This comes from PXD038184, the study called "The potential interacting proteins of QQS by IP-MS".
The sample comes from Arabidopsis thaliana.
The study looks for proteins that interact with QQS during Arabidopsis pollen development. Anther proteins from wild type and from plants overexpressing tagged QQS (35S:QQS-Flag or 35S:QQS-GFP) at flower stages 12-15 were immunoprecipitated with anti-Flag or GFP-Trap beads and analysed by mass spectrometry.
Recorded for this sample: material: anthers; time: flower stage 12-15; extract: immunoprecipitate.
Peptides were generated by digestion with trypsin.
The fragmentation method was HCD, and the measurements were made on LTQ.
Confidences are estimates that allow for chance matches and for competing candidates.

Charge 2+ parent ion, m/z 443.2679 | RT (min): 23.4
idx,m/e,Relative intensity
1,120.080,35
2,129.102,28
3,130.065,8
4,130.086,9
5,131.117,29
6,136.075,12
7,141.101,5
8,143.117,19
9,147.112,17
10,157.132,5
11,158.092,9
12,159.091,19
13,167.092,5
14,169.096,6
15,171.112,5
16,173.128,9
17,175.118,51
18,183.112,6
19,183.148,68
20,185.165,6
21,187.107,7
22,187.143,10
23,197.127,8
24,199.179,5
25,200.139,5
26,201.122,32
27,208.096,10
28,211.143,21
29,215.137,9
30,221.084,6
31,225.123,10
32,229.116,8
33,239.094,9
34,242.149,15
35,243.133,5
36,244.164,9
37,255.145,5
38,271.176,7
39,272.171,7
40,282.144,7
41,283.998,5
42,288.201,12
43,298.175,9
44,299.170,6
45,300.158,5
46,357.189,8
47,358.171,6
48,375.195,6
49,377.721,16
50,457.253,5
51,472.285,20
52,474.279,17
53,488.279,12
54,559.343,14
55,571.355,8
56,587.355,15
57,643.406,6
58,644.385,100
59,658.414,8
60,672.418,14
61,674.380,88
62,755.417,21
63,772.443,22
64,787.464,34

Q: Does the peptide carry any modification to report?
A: No, nothing to report.

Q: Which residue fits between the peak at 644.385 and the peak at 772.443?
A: The gap comes to 128.058. The residue that fits is glutamine (Q), residue mass 128.059.

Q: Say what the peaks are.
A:
158.092 y1-NH3
159.091 imm W
175.118 y1
225.123 b2-NH3
242.149 b2
271.176 a3
282.144 b3-NH3
288.201 y2
299.170 b3
357.189 int GLW
457.253 y3-NH3
474.279 y3
644.385 y5
755.417 y6-NH3
772.443 y6

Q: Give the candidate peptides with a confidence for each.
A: LQGLWLR, secure, 99%

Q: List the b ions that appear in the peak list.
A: b2 and b3.

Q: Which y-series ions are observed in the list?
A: y1, y2, y3, y5 and y6.

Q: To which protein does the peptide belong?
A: DENN domain and WD repeat-containing protein SCD1 (SCD1, Q8RXA7), residues 552 to 558 (not unique: other genes encoding it, 1).

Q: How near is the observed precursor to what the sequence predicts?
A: The m/z calculates to 443.2689, so the error is -2.2 ppm.